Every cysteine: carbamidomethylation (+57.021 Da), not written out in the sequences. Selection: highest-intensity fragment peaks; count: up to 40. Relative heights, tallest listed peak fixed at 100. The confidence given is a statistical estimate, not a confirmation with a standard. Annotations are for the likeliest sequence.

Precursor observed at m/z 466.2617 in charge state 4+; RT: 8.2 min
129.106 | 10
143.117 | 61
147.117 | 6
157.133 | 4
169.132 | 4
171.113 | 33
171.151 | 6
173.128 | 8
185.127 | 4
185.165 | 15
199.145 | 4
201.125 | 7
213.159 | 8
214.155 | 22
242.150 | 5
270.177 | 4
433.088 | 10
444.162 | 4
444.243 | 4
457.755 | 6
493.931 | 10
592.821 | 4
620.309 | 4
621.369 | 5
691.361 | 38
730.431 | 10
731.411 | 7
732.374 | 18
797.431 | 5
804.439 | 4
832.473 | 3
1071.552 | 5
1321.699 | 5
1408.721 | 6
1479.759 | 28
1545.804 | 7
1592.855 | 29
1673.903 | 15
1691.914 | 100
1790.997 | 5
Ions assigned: 1071.552 y10 | 592.821 y11^2 | 1321.699 y12 | 1408.721 y13 | 1479.759 y14 | 493.931 y14^3 | 1592.855 y15 | 1691.914 y16 | 1790.997 y17 | 171.113 b2 | 270.177 b3 | 444.243 y4-17 | 1673.903 y16-18 | 143.117 a2 | 157.133 int(LA-28) | 185.127 int(LA) | 185.165 int(VL-28) | 199.145 int(VV) | 213.159 int(VL)
Assignment: AVVLASHLGRPNGEKADK
Posterior probability: 0.90
Other possibilities: -
Modifications: none
Elemental formula: C80H136N26O25
Calculated mass: 1861.0170 Da
Error: +0.4 ppm
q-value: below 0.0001
Precursor neutral mass: 1861.018 Da

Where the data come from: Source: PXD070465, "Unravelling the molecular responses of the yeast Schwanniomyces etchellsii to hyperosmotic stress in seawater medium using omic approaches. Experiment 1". Conditions of this sample: organism: Schwanniomyces etchellsii; strain: CECT 11406; material: yeast cells. Digestion of the proteins employed trypsin. Tandem mass spectra were obtained on TripleTOF 6600+.